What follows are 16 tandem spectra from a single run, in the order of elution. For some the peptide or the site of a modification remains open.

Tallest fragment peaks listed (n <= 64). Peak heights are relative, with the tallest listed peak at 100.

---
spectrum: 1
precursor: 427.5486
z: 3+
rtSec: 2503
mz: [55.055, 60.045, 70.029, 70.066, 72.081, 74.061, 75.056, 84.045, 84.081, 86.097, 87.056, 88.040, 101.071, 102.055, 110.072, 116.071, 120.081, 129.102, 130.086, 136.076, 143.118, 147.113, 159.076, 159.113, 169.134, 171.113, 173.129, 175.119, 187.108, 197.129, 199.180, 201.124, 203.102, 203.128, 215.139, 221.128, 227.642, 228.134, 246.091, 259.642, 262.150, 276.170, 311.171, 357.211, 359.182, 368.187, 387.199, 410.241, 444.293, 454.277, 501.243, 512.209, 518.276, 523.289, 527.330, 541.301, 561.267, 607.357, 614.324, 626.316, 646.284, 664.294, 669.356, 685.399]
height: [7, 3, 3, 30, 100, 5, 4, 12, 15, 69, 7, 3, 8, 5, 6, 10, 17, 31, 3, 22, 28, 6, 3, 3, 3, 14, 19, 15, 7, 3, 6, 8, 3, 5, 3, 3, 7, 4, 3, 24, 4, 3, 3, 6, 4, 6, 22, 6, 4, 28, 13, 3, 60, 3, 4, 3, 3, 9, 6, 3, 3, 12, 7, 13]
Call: FKDTDGVPM(+15.99)VR
Probability correct: 0.90
Also possible: none in contention
Theoretical neutral mass: 1279.6231 Da
Precursor mass error: +0.7 ppm
Protein match: 6-phosphogluconate dehydrogenase, decarboxylating (CNAG_07561, J9VI11)
Observed mass: 1279.624 Da
Fragment ions: imm. P = 70.066, imm. V = 72.081, imm. T = 74.061, imm. K-17 = 84.081, imm. D = 88.040, imm. F = 120.081, y1 = 175.119, y4-64^2 = 227.642, y4^2 = 259.642, b2 = 276.170, y4-64 = 454.277, y4 = 518.276, b6-18 = 646.284, b6 = 664.294

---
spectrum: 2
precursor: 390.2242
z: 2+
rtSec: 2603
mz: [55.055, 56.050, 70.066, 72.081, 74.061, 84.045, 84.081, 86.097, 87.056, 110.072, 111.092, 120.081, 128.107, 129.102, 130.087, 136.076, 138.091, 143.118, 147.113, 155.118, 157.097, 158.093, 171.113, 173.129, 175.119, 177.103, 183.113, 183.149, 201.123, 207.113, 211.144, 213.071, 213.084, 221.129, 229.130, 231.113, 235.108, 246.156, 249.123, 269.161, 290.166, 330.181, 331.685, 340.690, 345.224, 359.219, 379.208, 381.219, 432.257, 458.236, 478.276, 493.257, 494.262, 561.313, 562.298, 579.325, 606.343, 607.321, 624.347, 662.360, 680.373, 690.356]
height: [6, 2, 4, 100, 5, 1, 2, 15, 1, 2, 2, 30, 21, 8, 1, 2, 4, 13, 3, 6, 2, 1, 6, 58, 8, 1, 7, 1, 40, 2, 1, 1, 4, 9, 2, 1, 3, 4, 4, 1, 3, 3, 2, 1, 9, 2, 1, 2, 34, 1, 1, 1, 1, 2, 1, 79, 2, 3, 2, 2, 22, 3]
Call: VTFSVAR
Probability correct: 0.99
Also possible: none in contention
Theoretical neutral mass: 778.4337 Da
Precursor mass error: +0.1 ppm
Protein match: Aminotransferase class I/classII large domain-containing protein (CNAG_01865, J9VXD3)
Observed mass: 778.434 Da
Fragment ions: imm. V = 72.081, imm. T = 74.061, imm. F = 120.081, VA-28 internal = 143.118, y1-17 = 158.093, VA internal = 171.113, a2 = 173.129, y1 = 175.119, b2-18 = 183.113, b2 = 201.123, FS-28 internal = 207.113, TF-28 internal = 221.129, y2-17 = 229.130, TF-18 internal = 231.113, FS internal = 235.108, y2 = 246.156, TF internal = 249.123, y5^2 = 290.166, b3-18 = 330.181, y6-18^2 = 331.685, y6^2 = 340.690, y3 = 345.224, parent-18^2 = 381.219, y4 = 432.257, y5-18 = 561.313, y5-17 = 562.298, y5 = 579.325, y6-18 = 662.360, y6 = 680.373

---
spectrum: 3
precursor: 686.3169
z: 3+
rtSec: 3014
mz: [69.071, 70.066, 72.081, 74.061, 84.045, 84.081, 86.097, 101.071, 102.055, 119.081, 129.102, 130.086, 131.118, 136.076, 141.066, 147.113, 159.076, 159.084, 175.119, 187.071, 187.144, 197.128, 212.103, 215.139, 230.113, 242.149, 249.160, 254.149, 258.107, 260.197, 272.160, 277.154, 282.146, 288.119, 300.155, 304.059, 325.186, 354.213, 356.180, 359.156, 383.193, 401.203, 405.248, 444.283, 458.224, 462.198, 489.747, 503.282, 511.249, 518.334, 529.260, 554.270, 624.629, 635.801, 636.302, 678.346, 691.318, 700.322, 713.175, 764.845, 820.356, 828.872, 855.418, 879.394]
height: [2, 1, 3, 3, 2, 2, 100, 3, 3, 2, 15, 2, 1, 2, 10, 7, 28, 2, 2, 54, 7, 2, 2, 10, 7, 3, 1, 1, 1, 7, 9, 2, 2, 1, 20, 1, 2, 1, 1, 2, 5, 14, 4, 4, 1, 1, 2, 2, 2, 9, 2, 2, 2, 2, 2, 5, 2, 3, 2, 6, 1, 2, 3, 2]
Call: GEITQEEYEKAM(+15.99)ENEIK
Probability correct: 0.99
Also possible: none in contention
Theoretical neutral mass: 2055.9307 Da
Precursor mass error: -0.9 ppm
Protein match: 5-methyltetrahydropteroyltriglutamate--homocysteine S-methyltransferase (CNAG_01890, J9VXF1)
Observed mass: 2055.929 Da
Fragment ions: y1^2 = 74.061, imm. E-18 = 84.045, imm. K-17 = 84.081, imm. L/I = 86.097, imm. Q = 101.071, imm. E = 102.055, y1-18 = 129.102, y1-17 = 130.086, imm. Y = 136.076, y1 = 147.113, a2 = 159.076, b2 = 187.071, IT-28 internal = 187.144, IT-18 internal = 197.128, TQ-18 internal = 212.103, IT internal = 215.139, TQ internal = 230.113, QE internal = 258.107, y2 = 260.197, a3 = 272.160, b3-18 = 282.146, b3 = 300.155, TQE internal = 359.156, b4-18 = 383.193, b4 = 401.203, y8^2 = 489.747, y4 = 503.282, b5-18 = 511.249, b5 = 529.260, y9^2 = 554.270, y10^2 = 635.801, y10^2+i = 636.302, y11-18^2 = 691.318, y11^2 = 700.322, y12^2 = 764.845, y13-17^2 = 820.356, y13^2 = 828.872, y14^2 = 879.394

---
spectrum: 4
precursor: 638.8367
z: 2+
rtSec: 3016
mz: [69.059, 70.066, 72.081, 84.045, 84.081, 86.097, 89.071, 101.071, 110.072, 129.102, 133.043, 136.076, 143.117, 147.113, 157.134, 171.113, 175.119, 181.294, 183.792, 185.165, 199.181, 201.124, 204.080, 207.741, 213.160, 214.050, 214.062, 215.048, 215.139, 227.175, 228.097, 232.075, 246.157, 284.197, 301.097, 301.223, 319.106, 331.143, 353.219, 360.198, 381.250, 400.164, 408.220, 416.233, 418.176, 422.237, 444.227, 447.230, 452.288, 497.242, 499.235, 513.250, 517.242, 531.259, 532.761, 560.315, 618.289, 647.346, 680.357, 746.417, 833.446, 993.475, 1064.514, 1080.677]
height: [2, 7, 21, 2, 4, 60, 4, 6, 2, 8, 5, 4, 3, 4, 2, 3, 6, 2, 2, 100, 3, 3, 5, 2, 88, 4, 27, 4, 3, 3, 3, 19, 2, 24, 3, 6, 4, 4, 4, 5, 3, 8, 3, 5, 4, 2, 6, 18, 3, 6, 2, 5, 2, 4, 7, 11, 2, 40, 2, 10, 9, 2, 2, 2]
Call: IVAC(+57.02)SVSLSNAR
Probability correct: 0.99
Also possible: none in contention
Theoretical neutral mass: 1275.6605 Da
Precursor mass error: -1.3 ppm
Protein match: RNA helicase (CNAG_06585, J9VVY8)
Observed mass: 1275.659 Da
Fragment ions: imm. V = 72.081, imm. L/I = 86.097, imm. C(cam) = 133.043, VA-28 internal = 143.117, VA internal = 171.113, y1 = 175.119, a2 = 185.165, SL internal = 201.124, AC(+57.02)-28 internal = 204.080, b2 = 213.160, AC(+57.02) internal = 232.075, y2 = 246.157, b3 = 284.197, AC(+57.02)S-18 internal = 301.097, AC(+57.02)S internal = 319.106, VAC(+57.02) internal = 331.143, y3 = 360.198, y8-18^2 = 408.220, a4 = 416.233, VAC(+57.02)S internal = 418.176, b4 = 444.227, y4 = 447.230, y9^2 = 497.242, b5-18 = 513.250, b5 = 531.259, y10^2 = 532.761, y5 = 560.315, y6 = 647.346, y7 = 746.417, y8 = 833.446, y9 = 993.475, y10 = 1064.514

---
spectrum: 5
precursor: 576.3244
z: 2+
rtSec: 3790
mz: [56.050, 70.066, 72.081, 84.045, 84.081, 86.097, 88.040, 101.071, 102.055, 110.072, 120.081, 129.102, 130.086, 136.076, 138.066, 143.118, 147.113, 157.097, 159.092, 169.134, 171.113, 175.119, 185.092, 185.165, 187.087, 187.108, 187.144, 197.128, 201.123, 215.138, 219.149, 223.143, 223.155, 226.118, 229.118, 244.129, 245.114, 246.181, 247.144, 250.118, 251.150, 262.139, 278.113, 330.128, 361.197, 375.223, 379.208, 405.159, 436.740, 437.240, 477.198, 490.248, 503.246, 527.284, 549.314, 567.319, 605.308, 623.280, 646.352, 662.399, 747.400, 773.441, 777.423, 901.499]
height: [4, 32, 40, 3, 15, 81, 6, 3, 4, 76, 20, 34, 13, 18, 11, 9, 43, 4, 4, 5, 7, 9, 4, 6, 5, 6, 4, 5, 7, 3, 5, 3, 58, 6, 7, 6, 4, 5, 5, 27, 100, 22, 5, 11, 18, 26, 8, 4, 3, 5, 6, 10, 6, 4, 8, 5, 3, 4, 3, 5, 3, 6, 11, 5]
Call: HLQGLIDLDK
Probability correct: 0.99
Also possible: none in contention
Theoretical neutral mass: 1150.6346 Da
Precursor mass error: -0.3 ppm
Protein match: Fatty acid synthase subunit alpha, fungi type (CNAG_02100, J9VSX5)
Observed mass: 1150.634 Da
Fragment ions: imm. Q-17 = 84.045, imm. K-17 = 84.081, imm. L/I = 86.097, imm. D = 88.040, imm. Q = 101.071, imm. H = 110.072, y1-18 = 129.102, y1-17 = 130.086, GL-28 internal = 143.118, y1 = 147.113, GL internal = 171.113, ID-28 internal = 201.123, a2 = 223.155, ID internal = 229.118, y2-18 = 244.129, y2-17 = 245.114, b2 = 251.150, y2 = 262.139, b3-18 = 361.197, y3 = 375.223, b3 = 379.208, b8-17^2 = 437.240, y4 = 490.248, b5 = 549.314, parent-18^2 = 567.319, b6 = 662.399, y7 = 773.441, b7 = 777.423, y8 = 901.499

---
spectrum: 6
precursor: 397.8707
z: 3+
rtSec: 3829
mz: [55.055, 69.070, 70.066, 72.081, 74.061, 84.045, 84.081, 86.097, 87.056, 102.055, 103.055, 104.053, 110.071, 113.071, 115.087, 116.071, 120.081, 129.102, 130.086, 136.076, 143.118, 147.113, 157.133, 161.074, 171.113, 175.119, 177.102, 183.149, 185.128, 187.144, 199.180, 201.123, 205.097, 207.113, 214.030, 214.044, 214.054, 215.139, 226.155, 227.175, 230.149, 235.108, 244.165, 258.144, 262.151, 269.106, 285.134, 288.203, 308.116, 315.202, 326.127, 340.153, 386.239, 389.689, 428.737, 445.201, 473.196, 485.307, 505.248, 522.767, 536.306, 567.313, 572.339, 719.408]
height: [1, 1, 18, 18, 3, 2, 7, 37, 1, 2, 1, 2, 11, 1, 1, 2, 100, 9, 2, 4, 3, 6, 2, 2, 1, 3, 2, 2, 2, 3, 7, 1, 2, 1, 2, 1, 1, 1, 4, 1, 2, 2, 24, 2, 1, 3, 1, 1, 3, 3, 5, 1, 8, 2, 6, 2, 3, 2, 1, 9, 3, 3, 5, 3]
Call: FGMHFSVAAPK
Probability correct: 0.99
Also possible: none in contention
Theoretical neutral mass: 1190.5906 Da
Precursor mass error: -0.3 ppm
Protein match: ornithine carbamoyltransferase (CNAG_02812, J9VKE2)
Observed mass: 1190.590 Da
Fragment ions: imm. P = 70.066, imm. V = 72.081, y1^2 = 74.061, imm. K-17 = 84.081, imm. M = 104.053, imm. H = 110.071, imm. F = 120.081, y1-18 = 129.102, y1-17 = 130.086, VA-28 internal = 143.118, y1 = 147.113, VA internal = 171.113, a2 = 177.102, b2 = 205.097, FS-28 internal = 207.113, y2-18 = 226.155, FS internal = 235.108, y2 = 244.165, SVA internal = 258.144, MH internal = 269.106, HF internal = 285.134, y3 = 315.202, GMH internal = 326.127, y4 = 386.239, y8^2 = 428.737, a4 = 445.201, b4 = 473.196, y5 = 485.307, y10^2 = 522.767, y6 = 572.339, y7 = 719.408

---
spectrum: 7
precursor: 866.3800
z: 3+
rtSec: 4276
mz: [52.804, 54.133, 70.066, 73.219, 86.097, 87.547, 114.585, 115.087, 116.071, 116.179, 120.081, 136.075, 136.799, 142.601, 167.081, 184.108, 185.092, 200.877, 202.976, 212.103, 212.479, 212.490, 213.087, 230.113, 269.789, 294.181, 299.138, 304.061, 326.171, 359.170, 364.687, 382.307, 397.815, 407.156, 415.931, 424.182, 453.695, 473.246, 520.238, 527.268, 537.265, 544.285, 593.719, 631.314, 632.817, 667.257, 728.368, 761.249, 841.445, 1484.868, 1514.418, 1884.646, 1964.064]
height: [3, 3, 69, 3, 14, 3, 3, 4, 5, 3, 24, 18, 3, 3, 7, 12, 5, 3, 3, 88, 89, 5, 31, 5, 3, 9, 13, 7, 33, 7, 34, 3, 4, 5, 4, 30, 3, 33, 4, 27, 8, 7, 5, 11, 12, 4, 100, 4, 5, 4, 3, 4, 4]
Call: YYTEHM(+15.99)TEDFPNPDLPSAPNSR
Probability correct: 0.90
Also possible: none in contention
Theoretical neutral mass: 2596.1176 Da
Precursor mass error: +0.2 ppm
Protein match: Aldose reductase (CNAG_02722, J9VHS0)
Observed mass: 2596.118 Da
Fragment ions: imm. P = 70.066, imm. L/I = 86.097, imm. F = 120.081, imm. Y = 136.075, PS-18 internal = 167.081, PN-28 internal = 184.108, PS internal = 185.092, PN internal = 212.103, PD internal = 213.087, a2 = 299.138, PDL internal = 326.171, y3-17 = 359.170, y7^2 = 364.687, PNPD internal = 424.182, y4 = 473.246, y10^2 = 527.268, PNPDL internal = 537.265, y5 = 544.285, b9^2 = 593.719, y6 = 631.314, y12^2 = 632.817, b10^2 = 667.257, y7 = 728.368, y8 = 841.445

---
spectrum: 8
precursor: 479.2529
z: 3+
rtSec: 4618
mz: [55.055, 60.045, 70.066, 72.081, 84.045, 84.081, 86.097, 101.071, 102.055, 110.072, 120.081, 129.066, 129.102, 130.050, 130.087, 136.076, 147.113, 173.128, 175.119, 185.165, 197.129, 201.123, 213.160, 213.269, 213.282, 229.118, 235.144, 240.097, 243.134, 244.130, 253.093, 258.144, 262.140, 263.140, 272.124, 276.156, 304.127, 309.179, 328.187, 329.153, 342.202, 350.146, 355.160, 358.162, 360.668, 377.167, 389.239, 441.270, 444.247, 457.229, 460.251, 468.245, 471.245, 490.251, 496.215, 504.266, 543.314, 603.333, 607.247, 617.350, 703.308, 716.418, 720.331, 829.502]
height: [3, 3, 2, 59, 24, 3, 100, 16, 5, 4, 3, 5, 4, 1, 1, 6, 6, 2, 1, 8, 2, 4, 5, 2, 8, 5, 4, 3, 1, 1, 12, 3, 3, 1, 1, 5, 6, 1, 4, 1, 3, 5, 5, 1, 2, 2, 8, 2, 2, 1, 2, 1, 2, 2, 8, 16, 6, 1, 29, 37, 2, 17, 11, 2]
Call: HDPEQLVIDLEK
Probability correct: 0.99
Also possible: none in contention
Theoretical neutral mass: 1434.7355 Da
Precursor mass error: +1.0 ppm
Protein match: NAD-specific glutamate dehydrogenase (CNAG_00879, J9VU39)
Observed mass: 1434.737 Da
Fragment ions: imm. P = 70.066, imm. V = 72.081, imm. E-18 = 84.045, imm. K-17 = 84.081, imm. L/I = 86.097, imm. Q = 101.071, imm. E = 102.055, imm. H = 110.072, y1-18 = 129.102, y1-17 = 130.087, y1 = 147.113, LV-28 internal = 185.165, ID-28 internal = 201.123, LV internal = 213.160, ID internal = 229.118, b4^2 = 240.097, LE internal = 243.134, b2 = 253.093, y2-18 = 258.144, y2 = 276.156, b5^2 = 304.127, y5^2 = 309.179, VID internal = 328.187, IDL internal = 342.202, b3 = 350.146, PEQ internal = 355.160, DLE internal = 358.162, b6^2 = 360.668, y3 = 389.239, LVID internal = 441.270, PEQL internal = 468.245, IDLE internal = 471.245, y4 = 504.266, b5 = 607.247, y5 = 617.350, b6-17 = 703.308, y6 = 716.418, b6 = 720.331, y7 = 829.502

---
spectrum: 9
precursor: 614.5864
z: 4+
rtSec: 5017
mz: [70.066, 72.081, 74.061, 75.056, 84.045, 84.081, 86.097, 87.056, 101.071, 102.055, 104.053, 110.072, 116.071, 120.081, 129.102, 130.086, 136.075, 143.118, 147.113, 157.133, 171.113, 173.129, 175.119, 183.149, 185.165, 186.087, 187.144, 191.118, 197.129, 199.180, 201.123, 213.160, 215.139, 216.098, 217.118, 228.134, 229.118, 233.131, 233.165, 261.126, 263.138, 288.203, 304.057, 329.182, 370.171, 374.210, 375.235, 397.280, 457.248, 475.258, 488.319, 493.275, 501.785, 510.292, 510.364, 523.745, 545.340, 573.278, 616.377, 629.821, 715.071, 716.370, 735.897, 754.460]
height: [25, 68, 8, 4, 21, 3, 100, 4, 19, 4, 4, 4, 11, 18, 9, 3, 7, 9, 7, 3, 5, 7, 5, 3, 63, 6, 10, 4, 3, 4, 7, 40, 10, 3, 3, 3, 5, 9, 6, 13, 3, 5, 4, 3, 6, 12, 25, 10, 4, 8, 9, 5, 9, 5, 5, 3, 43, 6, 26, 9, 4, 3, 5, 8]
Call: VLTNLAHMGSPHVLPSGQAGLSLR
Probability correct: 0.90
Also possible: none in contention
Theoretical neutral mass: 2454.3165 Da
Precursor mass error: -0.0 ppm
Protein match: Ribose-5-phosphate isomerase (CNAG_01395, J9VJV4)
Observed mass: 2454.316 Da
Fragment ions: imm. P = 70.066, imm. V = 72.081, imm. T = 74.061, imm. Q-17 = 84.045, imm. L/I = 86.097, imm. N = 87.056, imm. Q = 101.071, imm. M = 104.053, imm. H = 110.072, GL-28 internal = 143.118, GL internal = 171.113, LS-28 internal = 173.129, y1 = 175.119, a2 = 185.165, GQ internal = 186.087, LT-28 internal = 187.144, LT-18 internal = 197.129, LS internal = 201.123, b2 = 213.160, LT internal = 215.139, TN internal = 216.098, NL internal = 228.134, y2 = 288.203, LTN internal = 329.182, PSGQ internal = 370.171, y3 = 375.235, y4 = 488.319, y10^2 = 493.275, y5 = 545.340, y6 = 616.377, b12^2 = 629.821, b14^2 = 735.897

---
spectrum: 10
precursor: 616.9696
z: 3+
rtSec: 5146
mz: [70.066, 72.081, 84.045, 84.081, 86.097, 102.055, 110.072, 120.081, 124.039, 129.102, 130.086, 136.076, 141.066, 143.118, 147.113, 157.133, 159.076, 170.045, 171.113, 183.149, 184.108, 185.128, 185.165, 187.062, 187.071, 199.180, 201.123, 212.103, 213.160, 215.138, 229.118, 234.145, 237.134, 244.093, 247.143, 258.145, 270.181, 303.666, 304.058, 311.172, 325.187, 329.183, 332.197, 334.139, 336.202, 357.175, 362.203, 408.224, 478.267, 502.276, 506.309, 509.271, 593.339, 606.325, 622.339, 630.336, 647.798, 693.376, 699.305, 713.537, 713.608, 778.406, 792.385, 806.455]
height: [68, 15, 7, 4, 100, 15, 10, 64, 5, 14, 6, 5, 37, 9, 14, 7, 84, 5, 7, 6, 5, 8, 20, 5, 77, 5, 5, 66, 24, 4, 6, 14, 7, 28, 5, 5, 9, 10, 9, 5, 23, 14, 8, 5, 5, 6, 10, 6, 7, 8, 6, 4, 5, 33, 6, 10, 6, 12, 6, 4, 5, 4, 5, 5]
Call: GEGLVVHSMFGEPFSQK
Probability correct: 0.99
Also possible: none in contention
Theoretical neutral mass: 1847.8876 Da
Precursor mass error: -0.4 ppm
Protein match: S-methyl-5'-thioadenosine phosphorylase (CNAG_00165, J9VDD8)
Observed mass: 1847.887 Da
Fragment ions: imm. P = 70.066, imm. V = 72.081, imm. E-18 = 84.045, imm. K-17 = 84.081, imm. L/I = 86.097, imm. E = 102.055, imm. H = 110.072, imm. F = 120.081, y1-18 = 129.102, y1-17 = 130.086, GL-28 internal = 143.118, y1 = 147.113, a2 = 159.076, GL internal = 171.113, LV-28 internal = 185.165, b2 = 187.071, LV internal = 213.160, VH internal = 237.134, b3 = 244.093, y2-17 = 258.145, GLV internal = 270.181, y5^2 = 303.666, a4 = 329.183, FGE internal = 334.139, VVH internal = 336.202, b4 = 357.175, y3 = 362.203, y4 = 509.271, y5 = 606.325, y11^2 = 647.798, y7 = 792.385

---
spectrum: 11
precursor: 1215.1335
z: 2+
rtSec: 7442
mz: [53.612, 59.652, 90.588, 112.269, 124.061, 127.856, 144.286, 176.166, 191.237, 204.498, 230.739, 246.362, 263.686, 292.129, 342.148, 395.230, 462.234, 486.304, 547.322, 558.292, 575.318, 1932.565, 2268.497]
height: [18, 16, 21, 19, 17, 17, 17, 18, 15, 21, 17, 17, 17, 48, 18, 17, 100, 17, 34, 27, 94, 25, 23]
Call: AVYQIPTEDDIPSESLALALQR
Probability correct: 0.60
Also possible: none in contention
Observed mass: 2428.252 Da
Fragment ions: b4 = 462.234, a5 = 547.322, b5-17 = 558.292, b5 = 575.318

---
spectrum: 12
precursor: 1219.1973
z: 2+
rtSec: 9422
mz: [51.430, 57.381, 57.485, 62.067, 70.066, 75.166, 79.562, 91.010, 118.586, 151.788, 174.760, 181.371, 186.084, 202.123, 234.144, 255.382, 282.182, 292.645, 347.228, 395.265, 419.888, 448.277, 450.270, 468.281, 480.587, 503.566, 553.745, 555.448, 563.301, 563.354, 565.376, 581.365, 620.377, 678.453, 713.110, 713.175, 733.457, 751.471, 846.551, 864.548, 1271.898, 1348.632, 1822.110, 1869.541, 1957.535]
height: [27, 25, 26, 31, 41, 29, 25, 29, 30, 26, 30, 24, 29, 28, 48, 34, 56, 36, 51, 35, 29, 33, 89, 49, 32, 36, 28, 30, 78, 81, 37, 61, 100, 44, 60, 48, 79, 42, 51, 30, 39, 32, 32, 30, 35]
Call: SVPLALGLISASNPQLSILDTLSK
Probability correct: 0.90
Also possible: none in contention
Theoretical neutral mass: 2436.3839 Da
Precursor mass error: -1.6 ppm
Protein match: 26S proteasome regulatory subunit RPN1 (CNAG_07863, J9W0R4)
Observed mass: 2436.380 Da
Fragment ions: imm. P = 70.066, y2 = 234.144, PLA internal = 282.182, y3 = 347.228, PLAL internal = 395.265, y4 = 448.277, b5-18 = 450.270, b5 = 468.281, y5 = 563.301, b6-18 = 563.354, b6 = 581.365, b7-18 = 620.377, b8-18 = 733.457, b8 = 751.471, b9-18 = 846.551, b9 = 864.548

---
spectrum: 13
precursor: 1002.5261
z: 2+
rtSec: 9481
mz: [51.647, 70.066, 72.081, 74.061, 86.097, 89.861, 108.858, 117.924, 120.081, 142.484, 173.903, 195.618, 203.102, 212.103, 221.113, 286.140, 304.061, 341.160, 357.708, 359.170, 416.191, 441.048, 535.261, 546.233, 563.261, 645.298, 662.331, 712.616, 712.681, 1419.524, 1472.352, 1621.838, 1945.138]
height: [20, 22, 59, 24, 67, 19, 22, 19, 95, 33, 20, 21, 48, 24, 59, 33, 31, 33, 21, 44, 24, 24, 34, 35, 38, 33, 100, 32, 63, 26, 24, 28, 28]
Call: NPFGFVPVLELEDGTTLR
Probability correct: 0.90
Also possible: none in contention
Theoretical neutral mass: 2003.0364 Da
Precursor mass error: +0.6 ppm
Protein match: Elongation factor 1-gamma (CNAG_00417, J9VLI9)
Observed mass: 2003.038 Da
Fragment ions: imm. P = 70.066, imm. V = 72.081, imm. T = 74.061, imm. L/I = 86.097, imm. F = 120.081, TT internal = 203.102, b2 = 212.103, b3-18 = 341.160, b3 = 359.170, b4 = 416.191, b5-17 = 546.233, b5 = 563.261, b6-17 = 645.298, b6 = 662.331

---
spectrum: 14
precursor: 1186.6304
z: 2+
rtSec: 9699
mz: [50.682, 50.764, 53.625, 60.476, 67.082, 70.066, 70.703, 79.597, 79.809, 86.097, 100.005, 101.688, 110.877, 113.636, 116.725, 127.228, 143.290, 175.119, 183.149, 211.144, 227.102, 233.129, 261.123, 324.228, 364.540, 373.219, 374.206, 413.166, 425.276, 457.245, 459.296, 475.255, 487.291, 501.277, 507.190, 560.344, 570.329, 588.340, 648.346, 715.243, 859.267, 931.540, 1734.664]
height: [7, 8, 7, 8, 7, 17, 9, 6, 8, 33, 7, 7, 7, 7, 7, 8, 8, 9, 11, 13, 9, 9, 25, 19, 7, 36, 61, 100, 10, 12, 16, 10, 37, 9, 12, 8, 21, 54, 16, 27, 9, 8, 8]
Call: YPIITPNDLVEADGIIFGAPTR
Probability correct: 0.90
Also possible: none in contention
Theoretical neutral mass: 2371.2424 Da
Precursor mass error: +1.6 ppm
Protein match: NAD(P)H:quinone oxidoreductase, type IV (CNAG_03936, J9VJ61)
Observed mass: 2371.246 Da
Fragment ions: imm. P = 70.066, imm. L/I = 86.097, y1 = 175.119, PI-28 internal = 183.149, PI internal = 211.144, a2 = 233.129, b2 = 261.123, PII internal = 324.228, y3 = 373.219, b3 = 374.206, PIIT internal = 425.276, a4 = 459.296, b4 = 487.291, y5 = 501.277, a5 = 560.344, b5-18 = 570.329, b5 = 588.340, y6 = 648.346, y9 = 931.540

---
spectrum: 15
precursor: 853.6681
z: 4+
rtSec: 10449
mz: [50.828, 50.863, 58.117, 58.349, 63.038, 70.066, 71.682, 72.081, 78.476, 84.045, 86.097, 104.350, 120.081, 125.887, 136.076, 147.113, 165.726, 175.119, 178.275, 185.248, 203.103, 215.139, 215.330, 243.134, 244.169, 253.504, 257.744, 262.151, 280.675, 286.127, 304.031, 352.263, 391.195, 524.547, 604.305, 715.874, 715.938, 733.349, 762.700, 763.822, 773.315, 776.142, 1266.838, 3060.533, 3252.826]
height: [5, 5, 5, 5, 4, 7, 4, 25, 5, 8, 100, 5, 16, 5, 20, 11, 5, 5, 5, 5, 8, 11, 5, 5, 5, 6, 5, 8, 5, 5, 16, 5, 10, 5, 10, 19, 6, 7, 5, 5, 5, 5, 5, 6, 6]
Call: TTISDQLSSTLNQLQAELEQSDLYENVESR
Probability correct: 0.60
Also possible: none in contention
Observed mass: 3410.643 Da
Fragment ions: imm. V = 72.081, imm. E-18 = 84.045, imm. L/I = 86.097, imm. Y = 136.076, y1 = 175.119, b2 = 203.103, TI internal = 215.139, EL internal = 243.134, y2 = 262.151, y3 = 391.195, y5 = 604.305, y6 = 733.349

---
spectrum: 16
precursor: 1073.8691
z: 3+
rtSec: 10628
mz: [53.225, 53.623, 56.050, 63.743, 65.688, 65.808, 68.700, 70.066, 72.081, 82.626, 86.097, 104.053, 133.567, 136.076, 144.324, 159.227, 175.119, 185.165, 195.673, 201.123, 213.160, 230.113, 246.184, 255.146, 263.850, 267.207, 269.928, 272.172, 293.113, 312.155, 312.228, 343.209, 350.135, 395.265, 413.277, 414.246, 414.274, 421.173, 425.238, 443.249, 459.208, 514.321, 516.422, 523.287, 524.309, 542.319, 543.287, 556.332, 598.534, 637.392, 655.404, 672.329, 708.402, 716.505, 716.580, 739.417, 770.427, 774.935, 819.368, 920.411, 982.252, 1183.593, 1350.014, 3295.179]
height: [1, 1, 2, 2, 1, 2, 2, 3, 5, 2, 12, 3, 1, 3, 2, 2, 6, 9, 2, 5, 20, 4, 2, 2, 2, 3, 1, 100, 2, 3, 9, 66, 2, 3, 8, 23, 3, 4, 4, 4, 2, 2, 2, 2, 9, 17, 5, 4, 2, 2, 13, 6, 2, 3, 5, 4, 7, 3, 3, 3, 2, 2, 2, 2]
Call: VIVTEIDPINALQAAMAGYEVTTM(+15.99)EEAAPR
Probability correct: 0.90
Also possible: none in contention
Theoretical neutral mass: 3218.5839 Da
Precursor mass error: +0.5 ppm
Protein match: Adenosylhomocysteinase (CNAG_00886, J9VRJ9)
Observed mass: 3218.585 Da
Fragment ions: imm. P = 70.066, imm. V = 72.081, imm. L/I = 86.097, imm. M = 104.053, imm. Y = 136.076, y1 = 175.119, a2 = 185.165, VT internal = 201.123, b2 = 213.160, y2-17 = 255.146, y2 = 272.172, YE internal = 293.113, b3 = 312.228, y3 = 343.209, GYE internal = 350.135, b4-18 = 395.265, b4 = 413.277, y4 = 414.246, AGYE internal = 421.173, IVTE internal = 443.249, TEID internal = 459.208, a5 = 514.321, b5-18 = 524.309, b5 = 542.319, y5 = 543.287, b6-18 = 637.392, b6 = 655.404, y6 = 672.329, b7 = 770.427, y7 = 819.368, y8 = 920.411

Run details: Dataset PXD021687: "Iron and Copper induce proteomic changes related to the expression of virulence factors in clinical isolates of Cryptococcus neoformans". organism=Cryptococcus neoformans VNI. The study asks how combined iron and copper exposure changes the cytoplasmic proteome of two clinical isolates of Cryptococcus neoformans var. grubii VNI with high and low pathogenicity. Each isolate was grown in minimal medium with or without 50 µM iron plus 500 µM copper, in four biological replicates, and the conditions were compared by label-free quantitative proteomics. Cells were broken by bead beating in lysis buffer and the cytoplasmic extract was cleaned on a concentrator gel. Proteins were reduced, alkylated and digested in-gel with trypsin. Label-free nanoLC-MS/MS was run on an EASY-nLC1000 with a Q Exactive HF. Conditions of this sample: strain: clinical isolate 2807 (VNI); material: cytoplasmic protein extract of yeast cells; medium: minimal medium. Digestion protease: trypsin. Instrument of acquisition: Q Exactive HF.